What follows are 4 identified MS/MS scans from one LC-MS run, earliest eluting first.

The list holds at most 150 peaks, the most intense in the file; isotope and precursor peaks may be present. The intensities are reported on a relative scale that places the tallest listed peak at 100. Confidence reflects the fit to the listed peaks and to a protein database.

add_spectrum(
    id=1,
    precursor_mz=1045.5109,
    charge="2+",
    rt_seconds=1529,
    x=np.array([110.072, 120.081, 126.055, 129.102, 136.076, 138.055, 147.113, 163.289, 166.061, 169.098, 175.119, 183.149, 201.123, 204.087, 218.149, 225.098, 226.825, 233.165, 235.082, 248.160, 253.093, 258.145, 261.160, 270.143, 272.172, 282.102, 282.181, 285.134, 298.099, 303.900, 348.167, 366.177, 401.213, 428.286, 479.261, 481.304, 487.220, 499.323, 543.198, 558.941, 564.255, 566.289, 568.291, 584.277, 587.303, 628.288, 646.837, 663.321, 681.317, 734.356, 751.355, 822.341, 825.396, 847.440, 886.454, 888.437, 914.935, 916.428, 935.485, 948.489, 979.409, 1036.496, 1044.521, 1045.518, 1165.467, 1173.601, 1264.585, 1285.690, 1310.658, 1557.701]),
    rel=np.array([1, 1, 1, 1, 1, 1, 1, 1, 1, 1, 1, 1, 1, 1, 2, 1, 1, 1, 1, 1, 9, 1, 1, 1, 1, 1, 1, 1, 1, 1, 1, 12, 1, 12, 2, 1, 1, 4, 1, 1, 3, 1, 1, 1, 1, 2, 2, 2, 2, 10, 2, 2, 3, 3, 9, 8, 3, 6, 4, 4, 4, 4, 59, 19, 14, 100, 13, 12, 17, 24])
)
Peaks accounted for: y1+ 175.119 | y4+ 564.255 | y5+ 663.321 | y6+ 734.356 | y7+ 847.440 | y8+ 948.489 | y10+ 1173.601 | y10++ 587.303 | y11+ 1310.658 | y13+ 1557.701 | y16++ 914.935 | b2+ 261.160 | b8+ 916.428 | a2+ 233.165 | a8+ 888.437 | p-NH3++ 1036.496 | int. IS 201.123 | immonium H 110.072 | immonium F 120.081
Interpretation: FLISASC(+57.02)HPQTIAVC(+57.02)QTR as its M+1 isotope (99%)
Elemental formula: C89H145N27O27S2; Theoretical neutral mass: 2088.0245 Da

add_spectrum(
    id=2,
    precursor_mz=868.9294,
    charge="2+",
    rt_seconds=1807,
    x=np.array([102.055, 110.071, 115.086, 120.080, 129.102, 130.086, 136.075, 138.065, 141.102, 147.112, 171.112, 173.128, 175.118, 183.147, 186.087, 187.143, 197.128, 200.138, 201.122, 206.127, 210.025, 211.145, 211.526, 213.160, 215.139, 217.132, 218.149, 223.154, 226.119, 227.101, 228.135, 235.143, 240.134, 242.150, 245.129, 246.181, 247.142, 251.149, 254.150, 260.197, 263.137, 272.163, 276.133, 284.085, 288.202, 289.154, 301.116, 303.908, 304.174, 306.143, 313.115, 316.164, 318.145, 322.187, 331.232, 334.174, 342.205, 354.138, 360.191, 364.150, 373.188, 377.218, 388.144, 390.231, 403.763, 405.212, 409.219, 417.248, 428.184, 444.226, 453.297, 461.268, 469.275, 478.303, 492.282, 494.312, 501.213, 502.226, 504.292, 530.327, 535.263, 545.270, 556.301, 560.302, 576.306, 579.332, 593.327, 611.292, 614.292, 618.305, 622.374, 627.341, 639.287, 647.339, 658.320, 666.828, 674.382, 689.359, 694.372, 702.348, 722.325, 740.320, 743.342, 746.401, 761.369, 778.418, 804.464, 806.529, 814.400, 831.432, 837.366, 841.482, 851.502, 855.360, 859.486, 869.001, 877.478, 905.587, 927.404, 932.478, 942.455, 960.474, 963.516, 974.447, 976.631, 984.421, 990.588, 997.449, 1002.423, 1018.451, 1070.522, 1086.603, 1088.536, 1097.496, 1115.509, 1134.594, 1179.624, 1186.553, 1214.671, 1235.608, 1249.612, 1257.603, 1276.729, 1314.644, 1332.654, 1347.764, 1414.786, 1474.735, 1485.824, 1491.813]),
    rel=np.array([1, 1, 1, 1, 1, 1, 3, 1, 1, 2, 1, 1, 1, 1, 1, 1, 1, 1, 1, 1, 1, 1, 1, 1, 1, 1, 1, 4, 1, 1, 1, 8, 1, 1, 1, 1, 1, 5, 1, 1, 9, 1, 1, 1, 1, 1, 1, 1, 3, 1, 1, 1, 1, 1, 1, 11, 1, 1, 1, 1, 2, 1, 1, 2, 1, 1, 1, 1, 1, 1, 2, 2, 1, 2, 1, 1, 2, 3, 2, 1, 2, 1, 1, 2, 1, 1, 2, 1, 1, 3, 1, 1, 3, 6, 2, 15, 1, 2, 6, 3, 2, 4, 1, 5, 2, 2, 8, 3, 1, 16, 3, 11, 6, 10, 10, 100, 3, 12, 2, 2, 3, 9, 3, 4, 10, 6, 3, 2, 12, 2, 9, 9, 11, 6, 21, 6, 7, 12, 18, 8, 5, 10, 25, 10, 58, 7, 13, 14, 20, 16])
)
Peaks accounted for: y1+ 147.112 | y2+ 218.149 | y3+ 331.232 | y4+ 478.303 | y5+ 593.327 | y6+ 694.372 | y7+ 831.432 | y8+ 960.474 | y9+ 1088.536 | y10+ 1235.608 | y10++ 618.305 | y11+ 1332.654 | y11++ 666.828 | y12++ 702.348 | y13+ 1474.735 | b2+ 263.137 | b3+ 334.174 | b4+ 405.212 | y1-H2O+ 129.102 | y1-NH3+ 130.086 | y2-H2O+ 200.138 | y2-NH3+ 201.122 | y4-NH3+ 461.268 | y5-NH3+ 576.306 | y7-NH3+ 814.400 | y8-H2O+ 942.455 | y9-H2O+ 1070.522 | y11-H2O+ 1314.644 | y11-NH3++ 658.320 | b2-H2O+ 245.129 | b3-H2O+ 316.164 | a2+ 235.143 | a4+ 377.218 | int. AAP 240.134 | int. VAA 242.150 | int. HTD 354.138 | int. TDF 364.150 | int. PFQ 373.188 | int. PFQE 502.226 | int. PFQEH 639.287 | immonium E 102.055 | immonium H 110.071 | immonium F 120.080 | immonium Y 136.075
Interpretation: YVAAPFQEHTDFLAK (99%)
Elemental formula: C82H117N19O23; Theoretical neutral mass: 1735.8570 Da; Error: -7.3 ppm

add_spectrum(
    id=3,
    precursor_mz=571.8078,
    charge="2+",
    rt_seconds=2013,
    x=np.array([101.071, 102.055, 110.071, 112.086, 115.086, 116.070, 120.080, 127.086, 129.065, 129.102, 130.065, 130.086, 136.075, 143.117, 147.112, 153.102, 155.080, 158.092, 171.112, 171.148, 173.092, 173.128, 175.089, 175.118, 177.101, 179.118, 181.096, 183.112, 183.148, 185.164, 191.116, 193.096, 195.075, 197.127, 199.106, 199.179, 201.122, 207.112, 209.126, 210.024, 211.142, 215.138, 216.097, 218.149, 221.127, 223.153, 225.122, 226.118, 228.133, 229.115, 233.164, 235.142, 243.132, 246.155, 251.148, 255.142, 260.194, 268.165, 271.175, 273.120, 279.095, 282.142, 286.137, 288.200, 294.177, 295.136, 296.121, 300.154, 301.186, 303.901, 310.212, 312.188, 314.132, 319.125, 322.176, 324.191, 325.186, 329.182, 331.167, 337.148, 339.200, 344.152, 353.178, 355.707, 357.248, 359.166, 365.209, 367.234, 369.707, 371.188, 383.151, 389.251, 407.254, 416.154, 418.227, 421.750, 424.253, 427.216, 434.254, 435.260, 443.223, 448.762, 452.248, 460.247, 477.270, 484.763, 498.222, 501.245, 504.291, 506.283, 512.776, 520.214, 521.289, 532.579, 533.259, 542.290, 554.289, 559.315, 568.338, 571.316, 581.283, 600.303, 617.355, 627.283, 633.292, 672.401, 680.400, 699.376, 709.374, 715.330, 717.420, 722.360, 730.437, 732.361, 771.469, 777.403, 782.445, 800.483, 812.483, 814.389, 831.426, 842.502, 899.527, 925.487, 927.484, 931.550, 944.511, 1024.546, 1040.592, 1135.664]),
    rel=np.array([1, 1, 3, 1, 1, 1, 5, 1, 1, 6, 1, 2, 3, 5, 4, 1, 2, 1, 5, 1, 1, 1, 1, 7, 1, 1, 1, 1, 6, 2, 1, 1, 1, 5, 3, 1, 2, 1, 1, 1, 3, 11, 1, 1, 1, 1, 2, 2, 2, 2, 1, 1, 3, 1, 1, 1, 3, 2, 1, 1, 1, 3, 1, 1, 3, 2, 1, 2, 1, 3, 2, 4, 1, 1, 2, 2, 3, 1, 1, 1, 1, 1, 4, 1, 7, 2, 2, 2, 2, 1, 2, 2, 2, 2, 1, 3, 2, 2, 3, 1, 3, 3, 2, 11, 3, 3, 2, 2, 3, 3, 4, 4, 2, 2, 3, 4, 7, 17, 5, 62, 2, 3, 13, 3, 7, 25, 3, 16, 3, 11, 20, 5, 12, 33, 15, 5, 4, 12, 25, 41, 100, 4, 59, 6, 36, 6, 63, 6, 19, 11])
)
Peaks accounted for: y3+ 383.151 | y4+ 520.214 | y5+ 633.292 | y6+ 732.361 | y7+ 831.426 | y8+ 944.511 | y9++ 521.289 | b2+ 199.106 | b3+ 312.188 | y6-NH3+ 715.330 | y8-NH3+ 927.484 | y9-NH3+ 1024.546 | y9-NH3++ 512.776 | b2-H2O+ 181.096 | b3-H2O+ 294.177 | a2+ 171.112 | int. PIV 310.212 | immonium H 110.071
Interpretation: TPIVVLHLDN plus a sodium ion in place of a proton (+21.982 Da), site not determined (90%)

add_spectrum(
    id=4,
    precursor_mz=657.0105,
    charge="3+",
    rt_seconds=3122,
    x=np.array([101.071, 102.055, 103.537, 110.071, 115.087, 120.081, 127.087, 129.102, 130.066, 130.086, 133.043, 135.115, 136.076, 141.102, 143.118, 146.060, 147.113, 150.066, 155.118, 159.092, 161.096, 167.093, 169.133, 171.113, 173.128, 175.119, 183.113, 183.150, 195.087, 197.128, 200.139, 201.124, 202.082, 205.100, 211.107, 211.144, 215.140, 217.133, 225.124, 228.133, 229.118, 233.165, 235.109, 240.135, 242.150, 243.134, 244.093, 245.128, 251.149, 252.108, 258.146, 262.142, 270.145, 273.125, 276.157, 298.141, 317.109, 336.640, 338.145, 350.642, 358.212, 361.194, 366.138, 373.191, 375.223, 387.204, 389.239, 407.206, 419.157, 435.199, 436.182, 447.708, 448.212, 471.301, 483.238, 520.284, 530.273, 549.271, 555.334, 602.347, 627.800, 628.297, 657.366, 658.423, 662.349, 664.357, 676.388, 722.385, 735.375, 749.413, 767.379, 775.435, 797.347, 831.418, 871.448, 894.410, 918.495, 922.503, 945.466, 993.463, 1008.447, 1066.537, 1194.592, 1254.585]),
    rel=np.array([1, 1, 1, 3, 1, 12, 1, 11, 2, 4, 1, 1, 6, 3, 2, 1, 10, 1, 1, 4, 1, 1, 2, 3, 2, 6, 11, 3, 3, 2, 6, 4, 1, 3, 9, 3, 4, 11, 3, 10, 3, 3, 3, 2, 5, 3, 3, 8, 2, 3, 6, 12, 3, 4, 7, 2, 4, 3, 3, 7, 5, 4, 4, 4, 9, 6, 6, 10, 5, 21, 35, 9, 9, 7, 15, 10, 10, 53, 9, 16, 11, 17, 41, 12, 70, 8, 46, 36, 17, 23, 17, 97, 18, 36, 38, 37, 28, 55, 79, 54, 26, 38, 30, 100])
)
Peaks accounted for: y1+ 147.113 | y2+ 262.142 | y3+ 375.223 | y5+ 602.347 | y6+ 749.413 | y8+ 1066.537 | y9+ 1194.592 | y14++ 871.448 | b2+ 228.133 | y1-H2O+ 129.102 | y1-NH3+ 130.086 | b2-NH3+ 211.107 | a2+ 200.139 | immonium Q 101.071 | immonium E 102.055 | immonium H 110.071 | immonium F 120.081 | immonium W 159.092
Interpretation: LNPEAHIQW(+31.99)VFNILDK (90%)
Elemental formula: C91H137N23O26; Theoretical neutral mass: 1968.0105 Da; Error: -0.4 ppm

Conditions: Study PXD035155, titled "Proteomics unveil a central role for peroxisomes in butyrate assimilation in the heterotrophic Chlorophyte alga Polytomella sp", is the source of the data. Taxon: Polytomella sp. SAG 198.80. Total cell proteins stacked in 12% SDS-PAGE, in-gel trypsin digestion; nanoLC-MS/MS on Ultimate 3000 RSLCnano with C18 column (80 min gradient) and Q Exactive HF; label-free MS1 quantification. The sample: strain: SAG 198.80; material: cells; medium: HAP medium with acetate (1 gC/L); time: exponential growth phase. The digest was prepared with trypsin. Instrument used: Q Exactive HF.